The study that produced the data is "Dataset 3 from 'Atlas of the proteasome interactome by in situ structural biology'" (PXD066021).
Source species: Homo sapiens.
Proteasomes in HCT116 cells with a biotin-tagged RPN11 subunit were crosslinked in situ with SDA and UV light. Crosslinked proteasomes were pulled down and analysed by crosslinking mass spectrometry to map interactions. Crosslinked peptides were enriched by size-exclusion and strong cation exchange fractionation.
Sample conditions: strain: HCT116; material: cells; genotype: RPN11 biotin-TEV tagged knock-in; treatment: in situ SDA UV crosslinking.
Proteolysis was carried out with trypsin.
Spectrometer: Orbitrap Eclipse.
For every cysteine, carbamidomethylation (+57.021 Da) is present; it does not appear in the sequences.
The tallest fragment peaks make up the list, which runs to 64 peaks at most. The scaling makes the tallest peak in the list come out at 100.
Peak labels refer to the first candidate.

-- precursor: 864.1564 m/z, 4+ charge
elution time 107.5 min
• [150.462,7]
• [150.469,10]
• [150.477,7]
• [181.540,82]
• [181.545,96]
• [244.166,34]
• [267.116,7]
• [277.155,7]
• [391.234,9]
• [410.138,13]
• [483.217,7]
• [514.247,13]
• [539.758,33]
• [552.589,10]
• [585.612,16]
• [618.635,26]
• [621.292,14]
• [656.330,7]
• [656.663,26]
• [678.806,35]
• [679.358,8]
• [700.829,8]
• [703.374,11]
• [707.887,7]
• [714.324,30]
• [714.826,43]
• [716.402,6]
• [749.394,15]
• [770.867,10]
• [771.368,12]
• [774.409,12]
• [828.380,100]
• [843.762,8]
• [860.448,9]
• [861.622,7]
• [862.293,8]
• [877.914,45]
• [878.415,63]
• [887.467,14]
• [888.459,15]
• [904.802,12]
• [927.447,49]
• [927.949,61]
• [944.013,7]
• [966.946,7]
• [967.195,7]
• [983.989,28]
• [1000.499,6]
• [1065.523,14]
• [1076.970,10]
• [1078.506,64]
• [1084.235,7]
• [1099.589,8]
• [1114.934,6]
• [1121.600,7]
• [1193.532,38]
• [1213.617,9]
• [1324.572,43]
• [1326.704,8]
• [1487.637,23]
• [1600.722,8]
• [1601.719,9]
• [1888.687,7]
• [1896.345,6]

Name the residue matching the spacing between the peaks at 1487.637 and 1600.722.
The match is leucine or isoleucine (L/I): gap 113.085, residue mass 113.084.

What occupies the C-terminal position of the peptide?
Lysine, i.e. K.

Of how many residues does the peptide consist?
It contains 29 residues.

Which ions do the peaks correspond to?
y_2 = 244.166; y_3 = 391.234; y_10 = 1193.532; y_11 = 1324.572; y_12 = 1487.637; y_13 = 1600.722; b_8^2+ = 483.217; b_9 = 1078.506; b_9^2+ = 539.758; b_10^2+ = 621.292; b_11^2+ = 678.806; b_12^2+ = 714.324; b_13^2+ = 770.867; b_13^3+ = 514.247; b_14^2+ = 828.380; b_14^3+ = 552.589; b_15^2+ = 877.914; b_15^3+ = 585.612; b_16^2+ = 927.447; b_16^3+ = 618.635; b_17^2+ = 983.989; b_17^3+ = 656.330; b_18^2+ = 1065.523; internal LY = 277.155; internal YMD = 410.138; b_12^2+ isotope = 714.826; b_13^2+ isotope = 771.368; b_15^2+ isotope = 878.415; b_16^2+ isotope = 927.949; y_13 isotope = 1601.719

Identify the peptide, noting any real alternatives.
1) HVTHPDFMLYDALDVVLYMDPMCLDAFPK (99%)